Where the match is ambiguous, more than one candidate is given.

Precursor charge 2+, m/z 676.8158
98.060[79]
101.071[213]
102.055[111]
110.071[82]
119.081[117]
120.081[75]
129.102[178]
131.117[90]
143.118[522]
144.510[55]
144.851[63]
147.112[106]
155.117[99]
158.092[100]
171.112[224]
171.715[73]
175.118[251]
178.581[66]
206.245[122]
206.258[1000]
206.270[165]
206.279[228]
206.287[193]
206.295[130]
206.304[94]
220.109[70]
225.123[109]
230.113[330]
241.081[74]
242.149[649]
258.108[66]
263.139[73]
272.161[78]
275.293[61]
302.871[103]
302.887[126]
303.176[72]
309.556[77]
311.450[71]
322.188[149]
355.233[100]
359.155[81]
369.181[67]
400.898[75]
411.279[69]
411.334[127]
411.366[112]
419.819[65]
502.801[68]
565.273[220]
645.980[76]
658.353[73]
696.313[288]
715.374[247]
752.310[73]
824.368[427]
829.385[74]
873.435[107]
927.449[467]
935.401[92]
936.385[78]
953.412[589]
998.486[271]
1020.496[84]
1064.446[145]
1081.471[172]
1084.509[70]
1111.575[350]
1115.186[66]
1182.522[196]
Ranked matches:
* GITQEQMNEFR (near certain)
Formula: C56H89N17O20S | Error: -1.5 ppm | Cleavages seen: 8 of 10 | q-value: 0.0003 | Protein: Alpha-actinin-2 (Actn2, Q9JI91) | Protein positions: 749-759 | Taxon: Mus musculus | Measured neutral mass: 1351.617 Da
Matched peaks: 101.071 -> immonium Q, 102.055 -> immonium E, 120.081 -> immonium F, 143.118 -> a(2)+, 158.092 -> y(1)-NH3+, 171.112 -> b(2)+, 175.118 -> y(1)+, 272.161 -> b(3)+, 322.188 -> y(2)+, 359.155 -> internal TQE, 565.273 -> y(4)+, 696.313 -> y(5)+, 824.368 -> y(6)+, 935.401 -> y(7)-H2O+, 936.385 -> y(7)-NH3+, 953.412 -> y(7)+, 1064.446 -> y(8)-NH3+, 1081.471 -> y(8)+, 1182.522 -> y(9)+

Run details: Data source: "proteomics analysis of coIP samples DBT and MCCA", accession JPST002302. This sample is of Mus musculus origin. Experimental condition: treatment: IgG control pull-down. Peptides were generated by digestion with trypsin. Instrument: Q Exactive, HCD.